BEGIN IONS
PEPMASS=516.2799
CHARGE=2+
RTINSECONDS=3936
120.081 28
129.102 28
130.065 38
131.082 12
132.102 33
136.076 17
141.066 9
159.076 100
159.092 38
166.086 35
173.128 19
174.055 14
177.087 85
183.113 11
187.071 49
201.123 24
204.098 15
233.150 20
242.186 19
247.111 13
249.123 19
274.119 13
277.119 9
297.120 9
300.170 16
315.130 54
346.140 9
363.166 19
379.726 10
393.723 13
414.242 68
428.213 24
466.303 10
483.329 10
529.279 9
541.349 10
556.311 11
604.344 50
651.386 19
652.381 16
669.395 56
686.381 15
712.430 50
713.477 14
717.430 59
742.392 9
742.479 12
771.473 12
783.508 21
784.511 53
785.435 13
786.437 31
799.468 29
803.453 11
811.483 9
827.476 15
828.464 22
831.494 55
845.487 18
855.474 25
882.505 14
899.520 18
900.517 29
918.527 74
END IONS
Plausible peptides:
  DAQLKIWSA [99%]
Modified residues: none
Formula: C47H74N12O14
Theoretical neutral mass: 1030.5447 Da
Precursor mass error: +0.5 ppm
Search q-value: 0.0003
Source protein: Proteasomal ATPase-associated factor 1 (PAAF1, Q9BRP4)
Location: 155-163
Species: Homo sapiens
Stretches of unproven order: D1-A2, S8-A9
Labelled peaks: a2+ at 159.076, y2+ at 177.087, y7-H2O++ at 414.242, y6+ at 717.430, b6+ at 669.395, b3+ at 315.130, y5+ at 604.344, b2+ at 187.071, imm W at 159.092, b7+ at 855.474, b4+ at 428.213, y7-NH3+ at 828.464, b6-H2O+ at 651.386, y3+ at 363.166, int(LK) at 242.186, y7+ at 845.487, int(IW) at 300.170, y7-H2O+ at 827.476, int(WS) at 274.119, b5+ at 556.311, int(QLKI) at 483.329, int(LKIW) at 541.349, b3-H2O+ at 297.120

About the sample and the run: The sample was taken from Homo sapiens. Conditions of this sample: extract: HLA-I bound peptides (immunoprecipitation). The workflow contained no protease digestion step. Instrument = Orbitrap Fusion Lumos; fragmentation = HCD.